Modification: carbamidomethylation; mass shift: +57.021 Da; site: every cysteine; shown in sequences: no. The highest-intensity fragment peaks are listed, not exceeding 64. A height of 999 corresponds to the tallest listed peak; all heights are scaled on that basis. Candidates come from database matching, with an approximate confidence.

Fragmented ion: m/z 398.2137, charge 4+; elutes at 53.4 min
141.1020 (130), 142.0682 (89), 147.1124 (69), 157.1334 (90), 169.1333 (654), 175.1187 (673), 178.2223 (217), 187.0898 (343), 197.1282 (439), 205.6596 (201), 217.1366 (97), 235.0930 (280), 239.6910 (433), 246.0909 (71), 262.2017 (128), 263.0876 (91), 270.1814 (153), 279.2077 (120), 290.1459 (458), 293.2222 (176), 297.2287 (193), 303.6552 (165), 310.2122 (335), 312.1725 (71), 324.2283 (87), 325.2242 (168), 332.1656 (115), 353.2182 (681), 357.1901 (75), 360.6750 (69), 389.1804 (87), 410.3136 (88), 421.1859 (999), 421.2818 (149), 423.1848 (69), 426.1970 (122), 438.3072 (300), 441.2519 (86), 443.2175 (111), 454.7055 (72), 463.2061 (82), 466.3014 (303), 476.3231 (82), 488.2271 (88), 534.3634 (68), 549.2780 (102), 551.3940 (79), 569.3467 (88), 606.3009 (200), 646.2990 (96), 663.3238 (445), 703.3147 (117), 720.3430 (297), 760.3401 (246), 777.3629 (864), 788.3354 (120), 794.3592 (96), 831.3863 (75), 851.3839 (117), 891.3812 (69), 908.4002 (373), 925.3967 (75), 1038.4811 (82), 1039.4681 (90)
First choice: IKPVLMMNK(+114.04)MDR (99%)
Share of listed intensity explained: 44%; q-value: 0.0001; Organism: Homo sapiens
Peaks accounted for: 175.1187: y1, 290.1459: y2, 310.2122: internal PVL, 325.2242: internal KPV, 332.1656: y4++, 389.1804: y5++, 410.3136: a4, 421.1859: y3, 421.2818: b4-NH3, 438.3072: b4, 441.2519: internal PVLM, 454.7055: y6++, 488.2271: internal MNK(+114.04), 534.3634: b5-NH3, 551.3940: b5, 646.2990: y4-NH3, 663.3238: y4, 760.3401: y5-NH3, 777.3629: y5, 891.3812: y6-NH3, 908.4002: y6

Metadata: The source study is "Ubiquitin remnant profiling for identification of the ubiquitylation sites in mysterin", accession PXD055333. Organism: Homo sapiens. Sample details: strain: HEK293T; material: cells; genotype: mysterin RZ finger mutant (H4509A) overexpression; extract: K-ε-GG ubiquitin remnant peptide enrichment. Proteins were cut into peptides with trypsin. Spectra were recorded on Orbitrap Fusion Lumos using HCD fragmentation.